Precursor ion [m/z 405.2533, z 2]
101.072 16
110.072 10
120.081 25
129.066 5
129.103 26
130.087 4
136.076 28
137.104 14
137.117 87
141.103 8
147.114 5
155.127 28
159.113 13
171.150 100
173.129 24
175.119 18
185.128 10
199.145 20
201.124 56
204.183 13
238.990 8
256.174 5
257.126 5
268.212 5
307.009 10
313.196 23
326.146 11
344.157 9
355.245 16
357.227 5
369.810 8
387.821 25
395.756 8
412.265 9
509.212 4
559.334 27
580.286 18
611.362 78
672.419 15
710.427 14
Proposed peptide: VVGAQSLK[Label:13C(6)15N(2)] (0.99)
Modifications: a heavy SILAC label on K8
Monoisotopic mass: 808.4898 Da
Share of listed intensity explained: 46%
Bond coverage: 5 of 7
Ion assignments: 171.15 [a2], 137.12 [y1-H2O], 611.36 [y6], 155.13 [y1], 199.15 [b2], 355.25 [y3], 101.07 [Q immonium], 710.43 [y7], 344.16 [int. GAQS], 268.21 [y2], 257.13 [int. GAQ]

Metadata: Conditions of this sample: organism: Homo sapiens; hepatitis C virus; strain: Huh7.5; material: cell lysate streptavidin pull-down; extract: biotinylated proteins, streptavidin enrichment, in-gel trypsin digest. The proteins had been digested by trypsin. The instrument in this experiment was Q Exactive; ions were fragmented by HCD.